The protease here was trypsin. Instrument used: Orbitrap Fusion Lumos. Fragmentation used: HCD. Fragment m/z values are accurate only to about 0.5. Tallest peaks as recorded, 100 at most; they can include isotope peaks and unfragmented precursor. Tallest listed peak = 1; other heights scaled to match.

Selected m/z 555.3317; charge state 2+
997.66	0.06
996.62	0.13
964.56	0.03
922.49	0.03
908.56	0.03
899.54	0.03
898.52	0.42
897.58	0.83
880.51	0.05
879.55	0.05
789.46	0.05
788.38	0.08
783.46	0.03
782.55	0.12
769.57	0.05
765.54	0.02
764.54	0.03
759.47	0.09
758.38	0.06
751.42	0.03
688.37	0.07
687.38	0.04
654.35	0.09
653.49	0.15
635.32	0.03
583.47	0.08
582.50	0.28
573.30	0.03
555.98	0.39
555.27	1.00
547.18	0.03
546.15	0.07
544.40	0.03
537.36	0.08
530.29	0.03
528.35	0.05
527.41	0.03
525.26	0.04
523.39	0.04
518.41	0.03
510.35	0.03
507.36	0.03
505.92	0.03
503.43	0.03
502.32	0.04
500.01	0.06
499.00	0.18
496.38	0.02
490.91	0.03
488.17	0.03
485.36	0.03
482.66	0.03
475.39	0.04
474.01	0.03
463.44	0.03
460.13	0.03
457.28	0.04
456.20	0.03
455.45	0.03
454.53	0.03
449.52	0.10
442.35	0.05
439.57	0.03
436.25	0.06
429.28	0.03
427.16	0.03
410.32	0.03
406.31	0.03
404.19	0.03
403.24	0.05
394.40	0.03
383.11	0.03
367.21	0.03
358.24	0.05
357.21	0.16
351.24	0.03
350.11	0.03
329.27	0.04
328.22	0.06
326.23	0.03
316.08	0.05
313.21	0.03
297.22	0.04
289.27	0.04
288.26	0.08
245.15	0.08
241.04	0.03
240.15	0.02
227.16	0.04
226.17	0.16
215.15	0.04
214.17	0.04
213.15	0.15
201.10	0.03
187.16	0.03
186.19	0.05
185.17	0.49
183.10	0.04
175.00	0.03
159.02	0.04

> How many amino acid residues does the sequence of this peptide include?
The peptide is 10 residues long.

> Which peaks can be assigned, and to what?
y3+ (357.21) | y4+ (485.36) | y5+ (582.50) | y6+ (653.49) | y7+ (782.55) | y8+ (897.58) | y8++ (449.52) | y9+ (996.62) | y9++ (499.00) | b2+ (213.15) | b3+ (328.22) | b4+ (457.28) | b5+ (528.35) | y7-H2O+ (764.54) | y8-H2O+ (879.55) | b5-H2O+ (510.35) | a2+ (185.17) | a4+ (429.28) | p-H2O++ (546.15) | y3+ isotope (358.24) | y5+ isotope (583.47) | y7+ isotope (783.46) | y8+ isotope (898.52) | y9+ isotope (997.66)

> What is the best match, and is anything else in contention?
LVDEAPKPLK (near certain, 99%)

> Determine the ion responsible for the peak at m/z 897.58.
m/z 897.58, ion y8+, the last 8 residues (DEAPKPLK), charge 1+.

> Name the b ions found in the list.
b2, b3, b4 and b5.

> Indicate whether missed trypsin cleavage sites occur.
Zero.

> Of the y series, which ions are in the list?
y3, y4, y5, y6, y7, y8 and y9.